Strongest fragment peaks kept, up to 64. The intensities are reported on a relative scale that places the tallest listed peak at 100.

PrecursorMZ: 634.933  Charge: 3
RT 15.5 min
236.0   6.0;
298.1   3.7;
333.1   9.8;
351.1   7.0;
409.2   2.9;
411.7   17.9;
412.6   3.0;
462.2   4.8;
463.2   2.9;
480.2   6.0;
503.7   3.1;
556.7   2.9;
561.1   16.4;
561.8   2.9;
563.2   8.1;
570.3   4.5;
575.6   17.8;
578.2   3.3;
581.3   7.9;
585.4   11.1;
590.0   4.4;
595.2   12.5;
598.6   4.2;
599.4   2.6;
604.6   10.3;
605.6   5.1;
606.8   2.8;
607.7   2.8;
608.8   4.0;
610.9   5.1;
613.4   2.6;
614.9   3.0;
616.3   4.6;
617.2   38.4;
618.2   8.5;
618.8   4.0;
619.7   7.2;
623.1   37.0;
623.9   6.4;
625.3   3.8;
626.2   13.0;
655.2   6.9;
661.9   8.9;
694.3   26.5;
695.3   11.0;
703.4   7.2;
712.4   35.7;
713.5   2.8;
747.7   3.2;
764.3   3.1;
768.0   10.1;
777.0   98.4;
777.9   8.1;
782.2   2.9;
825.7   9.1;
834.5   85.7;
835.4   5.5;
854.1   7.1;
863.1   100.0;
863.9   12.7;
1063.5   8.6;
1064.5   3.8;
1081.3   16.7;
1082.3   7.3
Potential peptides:
- RHDADVKPSDGGSTEDGC(+57.02) (confident, 99%)
Chemical formula: C73H115N25O33S | Calculated mass: 1901.7810 Da | Cleavages seen: 10 of 17 | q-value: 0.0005 | Species: Mycobacterium tuberculosis | Order not fixed by the main ion series: R1-D3, A4-D5, P8-S9, G11-S13, T14-E15
Fragment matches: 236.0 y2, 351.1 y3, 782.2 y8, 1081.3 y11, 747.7 y15²⁺, 409.2 b3, 595.2 b5, 694.3 b6, 411.7 b7²⁺, 503.7 b9²⁺, 561.1 b10²⁺, 661.9 b13²⁺, 777.0 b15²⁺, 834.5 b16²⁺, 863.1 b17²⁺, 575.6 b17³⁺, 333.1 y3-H2O, 563.2 y5-H2O, 764.3 y8-H2O, 578.2 b5-NH3, 768.0 b15-H2O²⁺, 712.4 y14²⁺ or b14²⁺, 825.7 b16-H2O²⁺ or b16-NH3²⁺, 695.3 b6 isotope, 1082.3 y11 isotope

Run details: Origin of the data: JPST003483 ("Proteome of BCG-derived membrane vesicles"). Species sampled: Mycobacterium tuberculosis variant bovis BCG. Conditions of this sample: strain: BCG; material: membrane vesicles; extract: SDS-PAGE in-gel tryptic digest. Digestion enzyme: trypsin. Instrument used: LTQ Orbitrap Velos Pro. Fragment masses are of low resolution, good to about 0.5 m/z.